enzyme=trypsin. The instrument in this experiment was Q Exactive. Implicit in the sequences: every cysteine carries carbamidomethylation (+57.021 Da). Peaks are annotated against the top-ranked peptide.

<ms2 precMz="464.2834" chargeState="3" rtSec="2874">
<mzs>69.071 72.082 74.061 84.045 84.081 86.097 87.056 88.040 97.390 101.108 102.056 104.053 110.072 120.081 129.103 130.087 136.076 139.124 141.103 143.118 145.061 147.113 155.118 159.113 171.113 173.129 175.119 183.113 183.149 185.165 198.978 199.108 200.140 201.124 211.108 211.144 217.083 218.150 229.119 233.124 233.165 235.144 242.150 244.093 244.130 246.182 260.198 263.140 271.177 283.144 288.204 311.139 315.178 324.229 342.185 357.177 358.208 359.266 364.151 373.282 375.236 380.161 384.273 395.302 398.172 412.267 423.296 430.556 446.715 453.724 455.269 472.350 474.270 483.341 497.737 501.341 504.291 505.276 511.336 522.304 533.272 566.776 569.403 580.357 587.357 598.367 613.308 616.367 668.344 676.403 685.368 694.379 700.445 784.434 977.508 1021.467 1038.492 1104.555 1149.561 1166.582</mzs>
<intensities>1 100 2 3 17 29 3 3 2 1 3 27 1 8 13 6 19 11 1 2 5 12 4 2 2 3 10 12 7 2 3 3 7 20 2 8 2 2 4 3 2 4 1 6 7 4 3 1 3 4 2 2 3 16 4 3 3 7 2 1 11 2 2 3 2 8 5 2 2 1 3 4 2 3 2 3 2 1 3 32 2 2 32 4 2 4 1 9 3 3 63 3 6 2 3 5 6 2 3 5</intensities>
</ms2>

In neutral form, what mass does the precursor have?
1389.828 Da, calculated as (m/z − 1.00728) × 3.

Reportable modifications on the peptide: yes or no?
No, nothing to report.

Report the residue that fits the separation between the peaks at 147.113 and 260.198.
Peak-to-peak difference 113.085; matches leucine or isoleucine (L/I), residue mass 113.084.

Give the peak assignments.
147.113 is y1 +K; 74.061 is y1(2+); 260.198 is y2 +I; 373.282 is y3 +I; 501.341 is y5 +GA; 616.367 is y6 +D; 676.403 is b6; 474.270 is b9(2+) +VDG; 129.103 is y1-18; 130.087 is y1-17; 587.357 is b5-18; 101.108 is a1; 242.150 is internal GAI; 244.093 is internal DGA; 357.177 is internal DGAI; 72.082 is V immonium; 84.081 is K-17 immonium; 86.097 is L/I immonium; 88.040 is D immonium; 136.076 is Y immonium

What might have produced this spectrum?
- KIYLSAVDGAIIK: 98%
Likely also present: SGVYFSLR/2 at m/z 464.75, with 145.061 is b2; 175.119 is y1; 244.130 is b3; 288.204 is y2; 375.236 is y3; 522.304 is y4; 685.368 is y5; 784.434 is y6